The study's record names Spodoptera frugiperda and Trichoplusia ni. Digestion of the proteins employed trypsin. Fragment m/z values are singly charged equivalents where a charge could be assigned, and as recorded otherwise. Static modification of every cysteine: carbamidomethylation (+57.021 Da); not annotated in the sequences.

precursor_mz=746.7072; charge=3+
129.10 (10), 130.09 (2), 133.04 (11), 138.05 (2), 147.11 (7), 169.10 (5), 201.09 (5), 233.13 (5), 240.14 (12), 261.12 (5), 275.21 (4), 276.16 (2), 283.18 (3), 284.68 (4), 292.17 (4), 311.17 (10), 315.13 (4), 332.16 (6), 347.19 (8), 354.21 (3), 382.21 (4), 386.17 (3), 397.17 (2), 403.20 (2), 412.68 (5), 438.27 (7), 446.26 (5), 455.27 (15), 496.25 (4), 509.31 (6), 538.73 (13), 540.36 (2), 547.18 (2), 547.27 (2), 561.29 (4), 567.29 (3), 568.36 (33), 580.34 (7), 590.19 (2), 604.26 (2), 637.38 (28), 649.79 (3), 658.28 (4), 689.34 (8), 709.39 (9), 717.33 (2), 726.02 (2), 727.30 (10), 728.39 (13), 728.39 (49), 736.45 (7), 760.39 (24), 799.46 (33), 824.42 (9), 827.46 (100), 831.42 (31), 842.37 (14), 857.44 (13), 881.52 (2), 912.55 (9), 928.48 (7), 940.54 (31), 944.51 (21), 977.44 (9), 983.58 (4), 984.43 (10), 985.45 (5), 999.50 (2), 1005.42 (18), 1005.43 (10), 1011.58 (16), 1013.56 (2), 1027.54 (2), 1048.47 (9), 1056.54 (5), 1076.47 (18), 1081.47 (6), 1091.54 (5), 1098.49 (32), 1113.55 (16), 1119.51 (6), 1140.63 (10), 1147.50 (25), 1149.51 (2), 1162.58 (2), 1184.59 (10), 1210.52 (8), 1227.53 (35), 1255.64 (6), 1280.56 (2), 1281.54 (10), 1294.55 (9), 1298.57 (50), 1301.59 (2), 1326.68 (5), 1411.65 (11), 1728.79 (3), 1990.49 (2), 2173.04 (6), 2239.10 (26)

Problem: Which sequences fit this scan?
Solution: RQAVLCVLAENCDEAAYKK
Assignment confidence: near certain

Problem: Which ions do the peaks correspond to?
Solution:
ion	m/z
b7	827.46
y11	1298.57
y10	1227.53
b5	568.36
a7	799.46
y9	1098.49
b8	940.54
b9	1011.58
b4	455.27
b6	728.39
imm. C(cam)	133.04
y12	1411.65
y11-NH3	1281.54
b10	1140.63
y8	984.43
y1-H2O	129.10
a8	912.55
y7	824.42
y6	709.39
y10-NH3	1210.52
y3	438.27
y5	580.34
y1	147.11
y4	509.31
y9-NH3	1081.47
AE internal	201.09
y2	275.21
YK internal	292.17
b5++	284.68
AEN internal	315.13
a9	983.58
y11++	649.79
y1-NH3	130.09
a5	540.36
y11-H2O	1280.56

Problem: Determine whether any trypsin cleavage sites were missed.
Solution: 2 (after R1 and K18).